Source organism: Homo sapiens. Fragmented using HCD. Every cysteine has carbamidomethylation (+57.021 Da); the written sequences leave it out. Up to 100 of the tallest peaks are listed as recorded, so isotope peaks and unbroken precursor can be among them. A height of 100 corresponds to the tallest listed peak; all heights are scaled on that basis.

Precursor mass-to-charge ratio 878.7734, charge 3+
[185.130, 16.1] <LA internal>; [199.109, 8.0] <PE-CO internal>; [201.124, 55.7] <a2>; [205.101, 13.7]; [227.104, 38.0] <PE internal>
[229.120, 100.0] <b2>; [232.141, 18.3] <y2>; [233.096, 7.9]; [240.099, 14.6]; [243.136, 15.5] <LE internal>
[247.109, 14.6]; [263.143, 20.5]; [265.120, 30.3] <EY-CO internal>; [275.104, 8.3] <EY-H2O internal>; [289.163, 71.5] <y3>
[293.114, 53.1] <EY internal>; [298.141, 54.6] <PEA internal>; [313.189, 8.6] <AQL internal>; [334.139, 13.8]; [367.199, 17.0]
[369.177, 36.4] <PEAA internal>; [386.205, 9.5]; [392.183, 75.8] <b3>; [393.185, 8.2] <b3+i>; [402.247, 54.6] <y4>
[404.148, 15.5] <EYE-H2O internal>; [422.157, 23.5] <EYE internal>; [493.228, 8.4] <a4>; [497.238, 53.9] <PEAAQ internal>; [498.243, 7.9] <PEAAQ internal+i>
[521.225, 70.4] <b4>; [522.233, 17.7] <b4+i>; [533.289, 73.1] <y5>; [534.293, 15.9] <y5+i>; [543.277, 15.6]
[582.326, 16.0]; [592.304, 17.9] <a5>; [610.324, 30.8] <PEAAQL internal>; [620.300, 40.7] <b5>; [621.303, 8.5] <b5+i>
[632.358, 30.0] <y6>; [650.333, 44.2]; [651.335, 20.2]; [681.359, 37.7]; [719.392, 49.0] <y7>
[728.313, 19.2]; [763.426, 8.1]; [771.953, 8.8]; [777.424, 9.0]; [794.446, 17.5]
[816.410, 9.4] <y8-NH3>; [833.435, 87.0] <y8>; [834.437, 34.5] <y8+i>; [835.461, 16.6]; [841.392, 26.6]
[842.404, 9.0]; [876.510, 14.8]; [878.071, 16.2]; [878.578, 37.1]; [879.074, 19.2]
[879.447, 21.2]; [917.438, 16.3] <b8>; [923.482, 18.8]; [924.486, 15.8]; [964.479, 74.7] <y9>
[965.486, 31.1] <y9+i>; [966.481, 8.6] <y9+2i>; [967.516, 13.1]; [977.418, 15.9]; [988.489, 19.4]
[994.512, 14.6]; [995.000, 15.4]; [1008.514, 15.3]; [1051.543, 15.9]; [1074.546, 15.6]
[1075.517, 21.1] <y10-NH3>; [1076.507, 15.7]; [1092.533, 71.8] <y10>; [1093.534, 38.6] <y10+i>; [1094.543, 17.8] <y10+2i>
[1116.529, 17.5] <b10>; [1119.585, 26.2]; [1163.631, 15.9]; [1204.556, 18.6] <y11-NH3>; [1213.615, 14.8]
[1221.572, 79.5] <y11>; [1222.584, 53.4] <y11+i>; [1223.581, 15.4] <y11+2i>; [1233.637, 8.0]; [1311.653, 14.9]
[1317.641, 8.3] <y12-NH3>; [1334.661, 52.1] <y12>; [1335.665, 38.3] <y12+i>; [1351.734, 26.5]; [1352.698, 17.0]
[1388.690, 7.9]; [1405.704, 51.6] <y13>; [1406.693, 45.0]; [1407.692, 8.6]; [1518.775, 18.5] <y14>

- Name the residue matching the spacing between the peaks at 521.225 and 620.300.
  The gap comes to 99.075. The residue that fits is valine (V), residue mass 99.068.

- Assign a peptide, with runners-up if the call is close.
  VEYEVPEAAQLALEQMNSVMLGGR
Conf.: almost certain